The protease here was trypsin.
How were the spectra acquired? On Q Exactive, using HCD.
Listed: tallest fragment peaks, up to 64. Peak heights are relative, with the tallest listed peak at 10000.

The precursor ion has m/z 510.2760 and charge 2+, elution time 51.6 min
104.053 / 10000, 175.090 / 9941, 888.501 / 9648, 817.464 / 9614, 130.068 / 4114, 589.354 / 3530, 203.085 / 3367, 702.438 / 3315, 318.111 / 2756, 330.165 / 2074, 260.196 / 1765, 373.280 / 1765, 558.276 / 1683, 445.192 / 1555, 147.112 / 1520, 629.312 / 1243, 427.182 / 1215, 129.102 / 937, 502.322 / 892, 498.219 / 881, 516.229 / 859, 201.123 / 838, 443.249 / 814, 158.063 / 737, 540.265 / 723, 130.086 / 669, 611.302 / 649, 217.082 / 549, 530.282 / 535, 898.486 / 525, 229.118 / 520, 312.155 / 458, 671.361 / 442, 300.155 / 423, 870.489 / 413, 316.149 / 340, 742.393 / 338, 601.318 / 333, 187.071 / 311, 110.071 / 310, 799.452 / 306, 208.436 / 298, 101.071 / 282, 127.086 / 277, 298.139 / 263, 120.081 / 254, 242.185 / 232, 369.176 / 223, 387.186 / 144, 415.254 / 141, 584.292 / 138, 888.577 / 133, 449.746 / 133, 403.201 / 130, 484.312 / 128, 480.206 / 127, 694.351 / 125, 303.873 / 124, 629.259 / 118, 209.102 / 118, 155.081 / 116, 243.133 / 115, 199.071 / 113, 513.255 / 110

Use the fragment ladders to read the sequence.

The uncharged mass of the precursor at m/z 510.2760 (2+) is 1018.537 Da.

y series, C-terminal end first, starting from the mass of water plus a proton (19.018):
y1 147.112: +128.094 = K
y2 260.196: +113.084 = L/I
y3 373.280: +113.084 = L/I
y4 502.322: +129.042 = E
y5 589.354: +87.032 = S
y6 702.438: +113.084 = L/I
y7 817.464: +115.026 = D
y8 888.501: +71.037 = A
The gap from the last y ion to the whole peptide (MH+) is 131.04, which corresponds to M

We read the b series from the N-terminus, starting from a proton (1.007):
b2 203.085: +202.078 = a gap that may be A + M, or D + S, or T + T (this step gives no order)
b3 318.111: +115.026 = D

For the matched peptide, MADLSELLK, the calculated mass is 1018.537 Da. Telling L from I takes more than these masses.

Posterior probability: 99%
Ions assigned:
imm. M: 104.05
y1-H2O: 129.10
y1-NH3: 130.09
y1: 147.11
a2: 175.09
internal AD: 187.07
internal SE-H2O: 199.07
internal LS: 201.12
b2: 203.09
internal SE: 217.08
internal DL: 229.12
y2-H2O: 242.19
internal EL: 243.13
y2: 260.20
internal DLS-H2O: 298.14
internal ADL: 300.16
internal LSE-H2O: 312.16
internal DLS: 316.15
b3: 318.11
internal LSE: 330.17
y3: 373.28
internal ADLS: 387.19
internal LSEL: 443.25
internal DLSE: 445.19
y4-H2O: 484.31
y4: 502.32
y5: 589.35
b6-H2O: 629.26
y6: 702.44
y7-H2O: 799.45
y7: 817.46
y8-H2O: 870.49
y8: 888.50